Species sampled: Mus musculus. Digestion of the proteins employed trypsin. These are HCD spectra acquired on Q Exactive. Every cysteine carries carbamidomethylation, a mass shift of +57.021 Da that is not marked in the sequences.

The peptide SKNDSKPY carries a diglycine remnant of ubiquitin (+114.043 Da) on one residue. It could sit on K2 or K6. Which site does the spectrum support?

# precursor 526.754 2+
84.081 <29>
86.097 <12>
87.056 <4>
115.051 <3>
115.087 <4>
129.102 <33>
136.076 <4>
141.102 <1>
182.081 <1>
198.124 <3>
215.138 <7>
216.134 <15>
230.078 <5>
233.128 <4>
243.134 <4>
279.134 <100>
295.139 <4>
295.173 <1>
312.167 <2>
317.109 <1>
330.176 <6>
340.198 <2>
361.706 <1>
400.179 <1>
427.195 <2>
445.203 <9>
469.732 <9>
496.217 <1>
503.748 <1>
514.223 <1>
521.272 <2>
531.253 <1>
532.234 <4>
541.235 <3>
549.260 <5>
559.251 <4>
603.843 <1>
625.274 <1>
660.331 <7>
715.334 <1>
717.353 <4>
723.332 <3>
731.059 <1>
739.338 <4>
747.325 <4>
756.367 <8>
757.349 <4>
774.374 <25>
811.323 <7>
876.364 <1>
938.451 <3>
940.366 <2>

K6 carries the modification: SKNDSK[GG]PY. The signal assigned to b2 at 216.134, b4 at 445.203 and b5 at 532.234 is compatible with K6 and not with K2.

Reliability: near certain
Ions assigned: y2 at 279.13, imm K-NH3 at 84.08, b6 at 774.37, b2 at 216.13, b4 at 445.20, b6-H2O at 756.37, b3 at 330.18, internal-ND at 230.08, imm Y at 136.08, internal-NDSK[GG] at 559.25, imm N at 87.06, b6-NH3 at 757.35, b5 at 532.23, b2-H2O at 198.12, y5 at 723.33, internal-K[GG]P at 340.20, b4-H2O at 427.20, y3 at 521.27, b3-H2O at 312.17, b5-H2O at 514.22, y1 at 182.08, internal-NDS at 317.11